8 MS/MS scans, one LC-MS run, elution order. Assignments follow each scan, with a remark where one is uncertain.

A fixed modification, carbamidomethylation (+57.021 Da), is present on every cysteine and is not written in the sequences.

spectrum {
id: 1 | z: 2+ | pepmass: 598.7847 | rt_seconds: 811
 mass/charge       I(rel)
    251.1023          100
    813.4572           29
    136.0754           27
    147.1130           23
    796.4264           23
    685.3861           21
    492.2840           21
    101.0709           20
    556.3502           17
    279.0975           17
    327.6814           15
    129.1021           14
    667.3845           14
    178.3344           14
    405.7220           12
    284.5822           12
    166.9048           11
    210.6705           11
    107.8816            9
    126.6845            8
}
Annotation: none
Likeliest peptide: no confident match

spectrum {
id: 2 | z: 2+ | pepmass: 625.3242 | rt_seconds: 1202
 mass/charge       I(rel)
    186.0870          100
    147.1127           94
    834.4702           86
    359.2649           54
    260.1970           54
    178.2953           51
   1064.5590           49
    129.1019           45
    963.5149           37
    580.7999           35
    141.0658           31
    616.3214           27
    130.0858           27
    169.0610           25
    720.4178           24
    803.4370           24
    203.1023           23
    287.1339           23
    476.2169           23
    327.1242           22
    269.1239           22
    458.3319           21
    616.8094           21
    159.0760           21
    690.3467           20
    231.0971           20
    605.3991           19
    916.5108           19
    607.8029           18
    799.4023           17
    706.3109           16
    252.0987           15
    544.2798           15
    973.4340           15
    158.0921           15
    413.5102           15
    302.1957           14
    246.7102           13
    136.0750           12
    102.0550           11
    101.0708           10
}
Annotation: none
Likeliest peptide: unknown

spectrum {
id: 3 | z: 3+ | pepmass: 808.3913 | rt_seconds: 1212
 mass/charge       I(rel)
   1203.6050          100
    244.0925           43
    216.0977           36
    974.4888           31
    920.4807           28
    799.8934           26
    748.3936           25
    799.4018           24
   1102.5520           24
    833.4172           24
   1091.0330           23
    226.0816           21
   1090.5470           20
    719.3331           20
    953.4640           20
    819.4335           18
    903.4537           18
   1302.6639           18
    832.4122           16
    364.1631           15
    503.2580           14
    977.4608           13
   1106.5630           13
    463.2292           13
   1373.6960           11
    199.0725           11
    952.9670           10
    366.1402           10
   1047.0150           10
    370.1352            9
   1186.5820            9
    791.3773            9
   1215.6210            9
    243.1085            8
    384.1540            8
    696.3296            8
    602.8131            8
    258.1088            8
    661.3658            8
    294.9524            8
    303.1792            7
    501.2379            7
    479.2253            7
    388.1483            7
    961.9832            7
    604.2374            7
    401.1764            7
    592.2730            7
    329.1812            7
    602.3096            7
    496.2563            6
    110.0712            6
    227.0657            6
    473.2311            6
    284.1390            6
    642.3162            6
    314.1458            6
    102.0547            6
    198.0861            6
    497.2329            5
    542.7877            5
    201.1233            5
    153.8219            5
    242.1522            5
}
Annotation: E immonium (102.05); H immonium (110.07); a2 (216.10); b2-H2O (226.08); b2-NH3 (227.07); int. IQ (242.15); b2 (244.09); int. QE (258.11); int. PW (284.14); int. PEH (364.16); b4-H2O (370.14); b4 (388.15); int. PEHV (463.23); b5 (501.24); y12++ (602.31); y12++ isotope (602.81); y7 (661.37); y8 (748.39); y9 (819.43); y16++ (833.42); y10-NH3 (903.45); y10 (920.48); y18-H2O++ (952.97); y18-NH3++ (953.46); y18++ (961.98); y20++ (1047.02); y21++ (1090.55); y11 (1106.56); y12-NH3 (1186.58); y12 (1203.61); y13 (1302.66)
Likeliest peptide: NESGIQEPEHVPWTASSGTAGIR, 0.99
Cleavages seen: 12 of 22; Order not shown by the fragments: N1-E2, Q6-E7, P8-H10, S17-R23
Looks chimeric with: QNASLQAAITDAEQR, charge 2, m/z 808.41; its peaks: b2 (243.11); y2 (303.18); b3 (314.15); b4 (401.18); y4 (503.26); y6 (719.33); y7 (832.41); y9 (974.49); y10 (1102.55); y13 (1373.70)

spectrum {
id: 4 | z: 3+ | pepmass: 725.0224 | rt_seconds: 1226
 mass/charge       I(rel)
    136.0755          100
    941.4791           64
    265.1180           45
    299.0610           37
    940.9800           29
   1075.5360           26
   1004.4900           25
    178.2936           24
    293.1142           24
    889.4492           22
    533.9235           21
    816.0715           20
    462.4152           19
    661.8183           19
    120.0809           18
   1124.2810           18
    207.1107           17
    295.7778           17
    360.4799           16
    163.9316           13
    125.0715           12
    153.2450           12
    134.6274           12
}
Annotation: Y immonium (136.08); a2 (265.12); b2 (293.11); y12-H2O++ (661.82); y8 (889.45); y17++ (940.98); y17++ isotope (941.48); y10 (1075.54)
Likeliest peptide: YENELALHQSVESDVNGLR, 0.60; else none of these, 0.40

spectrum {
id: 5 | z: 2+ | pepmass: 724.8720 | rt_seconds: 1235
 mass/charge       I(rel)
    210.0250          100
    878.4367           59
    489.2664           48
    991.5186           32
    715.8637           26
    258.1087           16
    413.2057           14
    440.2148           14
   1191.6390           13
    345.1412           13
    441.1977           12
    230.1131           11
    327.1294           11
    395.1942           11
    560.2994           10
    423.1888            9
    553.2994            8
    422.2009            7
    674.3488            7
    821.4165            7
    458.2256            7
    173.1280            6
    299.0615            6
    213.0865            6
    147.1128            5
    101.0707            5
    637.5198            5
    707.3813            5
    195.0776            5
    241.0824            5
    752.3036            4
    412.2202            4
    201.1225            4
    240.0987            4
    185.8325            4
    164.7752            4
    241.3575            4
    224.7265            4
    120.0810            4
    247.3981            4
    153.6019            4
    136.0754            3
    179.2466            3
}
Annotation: a1 (101.07); F immonium (120.08); y1 (147.11); int. SI-CO (173.13); int. SI (201.12); a2 (230.11); b2-H2O (240.10); b2-NH3 (241.08); b2 (258.11); b3-H2O (327.13); b3 (345.14); b4-H2O (440.21); b4-NH3 (441.20); b4 (458.23); y5 (489.27); b5-H2O (553.30); y6 (560.30); y7 (674.35); parent-H2O++ (715.86); y8 (821.42); y9 (878.44); y10 (991.52); y12 (1191.64)
Likeliest peptide: QESIIGFNAPGSTK, 0.99
Cleavages seen: 9 of 13; Order not shown by the fragments: Q1-E2, P10-T13

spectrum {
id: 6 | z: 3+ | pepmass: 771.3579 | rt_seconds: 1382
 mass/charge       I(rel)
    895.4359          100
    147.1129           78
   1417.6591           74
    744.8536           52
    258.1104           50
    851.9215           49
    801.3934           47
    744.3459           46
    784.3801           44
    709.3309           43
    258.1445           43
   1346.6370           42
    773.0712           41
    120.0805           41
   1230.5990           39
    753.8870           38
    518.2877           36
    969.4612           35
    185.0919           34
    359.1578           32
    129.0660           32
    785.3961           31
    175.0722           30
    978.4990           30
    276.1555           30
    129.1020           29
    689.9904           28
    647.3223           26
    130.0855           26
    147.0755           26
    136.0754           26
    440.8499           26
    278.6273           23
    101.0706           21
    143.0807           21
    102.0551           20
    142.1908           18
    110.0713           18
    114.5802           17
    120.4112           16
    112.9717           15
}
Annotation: E immonium (102.06); H immonium (110.07); F immonium (120.08); y1-H2O (129.10); y1-NH3 (130.09); a2 (147.08); y1 (147.11); b2 (175.07); b3-H2O (258.11); y2-H2O (258.14); y2 (276.16); b4-H2O (359.16); y4 (518.29); y5 (647.32); y13++ (744.35); y13++ isotope (744.85); y6 (784.38); y10 (1230.60)
Likeliest peptide: SSTTM[+15.9949]STLAADGEFLHELEEK, 0.90
Cleavages seen: 8 of 20; Order not shown by the fragments: T3-L8, A9-D11, G12-L15, L18-E19

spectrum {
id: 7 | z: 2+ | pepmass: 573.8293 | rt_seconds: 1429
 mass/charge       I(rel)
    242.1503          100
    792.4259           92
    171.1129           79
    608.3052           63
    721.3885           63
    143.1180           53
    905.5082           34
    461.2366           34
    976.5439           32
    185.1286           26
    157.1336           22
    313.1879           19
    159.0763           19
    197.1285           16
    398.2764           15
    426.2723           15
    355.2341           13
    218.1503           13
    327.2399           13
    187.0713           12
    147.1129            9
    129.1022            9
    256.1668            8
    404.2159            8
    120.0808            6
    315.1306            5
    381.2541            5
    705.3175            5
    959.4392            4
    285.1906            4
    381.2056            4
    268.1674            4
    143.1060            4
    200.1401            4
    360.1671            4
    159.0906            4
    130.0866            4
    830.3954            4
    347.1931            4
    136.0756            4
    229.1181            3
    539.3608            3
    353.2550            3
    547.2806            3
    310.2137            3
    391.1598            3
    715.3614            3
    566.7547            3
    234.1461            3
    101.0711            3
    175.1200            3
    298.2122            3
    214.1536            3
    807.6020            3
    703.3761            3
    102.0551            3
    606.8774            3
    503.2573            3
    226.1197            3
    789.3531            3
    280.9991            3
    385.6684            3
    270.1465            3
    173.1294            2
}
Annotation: E immonium (102.06); F immonium (120.08); y1-H2O (129.10); y1-NH3 (130.09); a2 (143.12); y1 (147.11); int. LA-CO (157.13); int. GE-CO (159.08); b2 (171.11); int. LA (185.13); int. GE (187.07); y2-H2O (200.14); a3 (214.15); y2 (218.15); b3 (242.15); int. ALA (256.17); int. LAL (298.21); int. GGEA (315.13); a4 (327.24); y3 (347.19); b4 (355.23); int. FGGE (391.16); a5 (398.28); y4 (404.22); b5 (426.27); y5 (461.24); b6 (539.36); y6 (608.31); y7-H2O (703.38); y7 (721.39); y8 (792.43); y9 (905.51); y10 (976.54)
Likeliest peptide: GLALALFGGEAK, 0.99
Cleavages seen: 10 of 11; Order not shown by the fragments: G1-L2

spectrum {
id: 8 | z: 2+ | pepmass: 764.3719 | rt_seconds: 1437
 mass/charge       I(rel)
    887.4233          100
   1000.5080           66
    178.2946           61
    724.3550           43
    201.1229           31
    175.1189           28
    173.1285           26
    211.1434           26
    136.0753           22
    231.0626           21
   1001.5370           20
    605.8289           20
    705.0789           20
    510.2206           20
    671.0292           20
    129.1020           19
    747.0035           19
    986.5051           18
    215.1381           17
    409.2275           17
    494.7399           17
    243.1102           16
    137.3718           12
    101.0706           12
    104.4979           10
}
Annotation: Y immonium (136.08); int. SI-CO (173.13); y1 (175.12); int. SI (201.12); int. PL (211.14); b2 (231.06); y3 (409.23); b5-H2O (510.22); y10++ (605.83); y6 (724.36); y7 (887.42); y8 (1000.51)
Likeliest peptide: DDSPLLYSIDAYR, 0.99
Cleavages seen: 7 of 12; Order not shown by the fragments: P4-L5, S8-D10, A11-Y12

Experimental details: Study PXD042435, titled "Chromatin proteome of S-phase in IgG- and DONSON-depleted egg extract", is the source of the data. Organism(s): Xenopus laevis. Chromatin isolated, run 1 cm on 5-20% gradient gel, cut into 10 bands, in-gel trypsin digestion, nano LC-MS/MS 30 min gradient on Orbitrap Fusion Lumos, data-dependent acquisition. Proteins were cut into peptides with trypsin. MS instrument: Orbitrap Fusion Lumos.